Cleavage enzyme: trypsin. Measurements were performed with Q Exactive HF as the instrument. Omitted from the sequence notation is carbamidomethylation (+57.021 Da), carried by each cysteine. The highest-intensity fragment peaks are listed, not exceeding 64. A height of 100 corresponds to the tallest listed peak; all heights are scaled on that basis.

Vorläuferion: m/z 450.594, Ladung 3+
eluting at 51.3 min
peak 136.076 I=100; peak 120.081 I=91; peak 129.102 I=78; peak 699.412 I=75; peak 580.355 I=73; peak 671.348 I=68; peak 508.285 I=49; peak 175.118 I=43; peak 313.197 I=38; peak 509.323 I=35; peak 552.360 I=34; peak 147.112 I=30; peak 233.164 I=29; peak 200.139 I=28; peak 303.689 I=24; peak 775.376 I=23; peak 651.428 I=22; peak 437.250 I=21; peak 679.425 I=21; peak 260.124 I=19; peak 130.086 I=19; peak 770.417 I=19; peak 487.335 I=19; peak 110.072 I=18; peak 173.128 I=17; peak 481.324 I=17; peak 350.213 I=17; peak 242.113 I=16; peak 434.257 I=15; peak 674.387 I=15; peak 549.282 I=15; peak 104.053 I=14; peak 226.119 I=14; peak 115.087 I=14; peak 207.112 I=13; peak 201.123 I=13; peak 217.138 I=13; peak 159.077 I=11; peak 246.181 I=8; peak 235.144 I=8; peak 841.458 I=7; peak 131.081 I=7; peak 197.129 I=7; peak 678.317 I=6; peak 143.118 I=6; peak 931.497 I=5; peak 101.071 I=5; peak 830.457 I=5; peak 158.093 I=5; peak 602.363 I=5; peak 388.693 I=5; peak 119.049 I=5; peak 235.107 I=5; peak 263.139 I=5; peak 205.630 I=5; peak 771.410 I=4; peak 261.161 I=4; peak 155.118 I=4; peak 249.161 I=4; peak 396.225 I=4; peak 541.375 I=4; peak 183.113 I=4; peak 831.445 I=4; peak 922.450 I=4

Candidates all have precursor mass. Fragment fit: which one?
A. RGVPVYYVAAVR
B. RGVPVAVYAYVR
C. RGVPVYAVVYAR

Candidate B. Count the b and y ions that match: 5 for A, 11 for B and 6 for C.

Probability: 0.99
Interpreted peaks: 136.076 imm(Y), 158.093 y1-NH3, 175.118 y1, 205.630 b4²⁺, 313.197 b3, 437.250 y3, 481.324 a5, 508.285 y4, 509.323 b5, 552.360 a6, 580.355 b6, 651.428 a7, 671.348 y5, 679.425 b7, 770.417 y6, 841.458 y7